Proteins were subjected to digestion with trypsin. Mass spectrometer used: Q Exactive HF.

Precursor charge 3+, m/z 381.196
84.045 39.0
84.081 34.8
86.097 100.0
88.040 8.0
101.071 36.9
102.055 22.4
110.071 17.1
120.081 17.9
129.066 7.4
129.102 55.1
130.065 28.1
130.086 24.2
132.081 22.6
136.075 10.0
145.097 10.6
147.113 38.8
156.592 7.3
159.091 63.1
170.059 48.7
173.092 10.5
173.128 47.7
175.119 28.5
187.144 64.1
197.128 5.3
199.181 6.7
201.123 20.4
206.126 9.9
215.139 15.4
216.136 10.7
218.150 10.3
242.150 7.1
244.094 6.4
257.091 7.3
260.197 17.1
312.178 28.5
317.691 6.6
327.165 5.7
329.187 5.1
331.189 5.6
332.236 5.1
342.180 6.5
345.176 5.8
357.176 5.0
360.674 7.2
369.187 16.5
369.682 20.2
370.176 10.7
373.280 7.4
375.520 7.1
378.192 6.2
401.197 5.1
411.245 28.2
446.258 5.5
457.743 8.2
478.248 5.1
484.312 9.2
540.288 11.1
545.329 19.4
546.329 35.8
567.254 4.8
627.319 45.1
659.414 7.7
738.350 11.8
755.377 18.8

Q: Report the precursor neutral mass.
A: Taking the proton mass 1.00728 off the m/z and then multiplying by 3 gives 1140.566 Da.

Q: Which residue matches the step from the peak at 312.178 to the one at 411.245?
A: For a gap of 99.067, the match is valine (V), with residue mass 99.068.

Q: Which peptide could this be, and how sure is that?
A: {"WSLQSEVHR": "99%"}

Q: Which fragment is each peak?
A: Imm-E-H2O 84.045; Imm-L/I 86.097; Imm-Q 101.071; Imm-E 102.055; Imm-H 110.071; y2++ 156.592; Imm-W 159.091; y1 175.119; y3++ 206.126; y2 312.178; b3-H2O 369.187; y6-NH3++ 369.682; precursor-NH3+++ 375.520; y6++ 378.192; y3 411.245; y8++ 478.248; y4 540.288; y5 627.319; y6-NH3 738.350; y6 755.377

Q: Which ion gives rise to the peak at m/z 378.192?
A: Peak m/z 378.192 -> y6++: the last 6 residues (QSEVHR), charge 2+.

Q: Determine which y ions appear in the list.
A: y1, y2, y3, y4, y5, y6 and y8.

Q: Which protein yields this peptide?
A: Fascin (FSCN1, Q3MHK9), residues 101 to 109.

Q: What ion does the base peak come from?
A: The peak at m/z 86.097 is assigned to Imm-L/I, which represents the immonium ion of leucine or isoleucine.